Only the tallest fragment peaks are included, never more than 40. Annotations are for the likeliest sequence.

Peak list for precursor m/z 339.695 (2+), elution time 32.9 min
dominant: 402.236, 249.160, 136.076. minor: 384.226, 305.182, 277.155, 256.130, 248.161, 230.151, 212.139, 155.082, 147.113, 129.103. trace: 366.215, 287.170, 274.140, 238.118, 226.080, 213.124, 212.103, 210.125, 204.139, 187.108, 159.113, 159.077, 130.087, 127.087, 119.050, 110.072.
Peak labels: {"y(1) +K": 147.11, "y(2) +T": 248.16, "y(3) +G": 305.18, "y(4) +P": 402.24, "b(2) +YI": 277.16, "y(1)-H2O": 129.10, "y(1)-NH3": 130.09, "y(2)-H2O": 230.15, "y(3)-H2O": 287.17, "y(4)-H2O": 384.23, "a(2)": 249.16, "int(PG-CO)": 127.09, "int(PG)": 155.08, "int(GT)": 159.08, "int(PGT-H2O)": 238.12, "int(PGT)": 256.13, "imm. Y": 136.08}
Likeliest peptide: YIPGTK, fairly confident
Modified residues: none | Monoisotopic mass: 677.3748 Da | Intensity explained: 92% | Backbone bonds with an ion: 4 of 5 | Source protein: Cytochrome c (CYCS, P99999) | Position in protein: 75-80 | Neutral mass: 677.375 Da | Residues whose order the peaks leave open: Y1-I2

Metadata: Taxonomy: Homo sapiens. Proteins were digested with trypsin. Fragmentation was done with HCD.